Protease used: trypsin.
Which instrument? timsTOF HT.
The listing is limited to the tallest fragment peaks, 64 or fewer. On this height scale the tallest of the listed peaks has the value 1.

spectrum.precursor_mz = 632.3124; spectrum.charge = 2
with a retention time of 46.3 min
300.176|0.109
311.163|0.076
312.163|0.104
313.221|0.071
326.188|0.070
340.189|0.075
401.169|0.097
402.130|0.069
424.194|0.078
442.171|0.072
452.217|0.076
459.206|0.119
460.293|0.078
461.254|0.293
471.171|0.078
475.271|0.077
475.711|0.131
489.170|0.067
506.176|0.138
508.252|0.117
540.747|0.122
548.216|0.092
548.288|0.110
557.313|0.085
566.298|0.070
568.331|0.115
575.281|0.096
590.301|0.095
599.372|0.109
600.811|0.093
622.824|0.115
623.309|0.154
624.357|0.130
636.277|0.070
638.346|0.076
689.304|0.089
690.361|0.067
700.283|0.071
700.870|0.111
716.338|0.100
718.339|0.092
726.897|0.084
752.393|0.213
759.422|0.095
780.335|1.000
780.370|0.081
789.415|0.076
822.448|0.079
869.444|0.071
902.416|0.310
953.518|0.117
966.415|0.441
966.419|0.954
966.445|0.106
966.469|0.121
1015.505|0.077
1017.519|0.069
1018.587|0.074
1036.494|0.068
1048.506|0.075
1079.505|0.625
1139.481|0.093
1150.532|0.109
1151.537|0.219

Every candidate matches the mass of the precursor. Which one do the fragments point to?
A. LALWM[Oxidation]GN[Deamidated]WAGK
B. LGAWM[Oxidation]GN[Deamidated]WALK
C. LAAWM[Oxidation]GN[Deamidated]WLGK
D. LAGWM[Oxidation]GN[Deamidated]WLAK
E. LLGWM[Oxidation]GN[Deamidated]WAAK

Final answer: A, LALWM[Oxidation]GN[Deamidated]WAGK.

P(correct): 98%
Identified fragments: y7 = 780.335, y9 = 1079.505, y8 = 966.415, y8-CH4SO = 902.416, y4 = 461.254, precursor-H2O^2 = 623.309, y10 = 1150.532, y7-CH4SO = 716.338, y9-CH4SO = 1015.505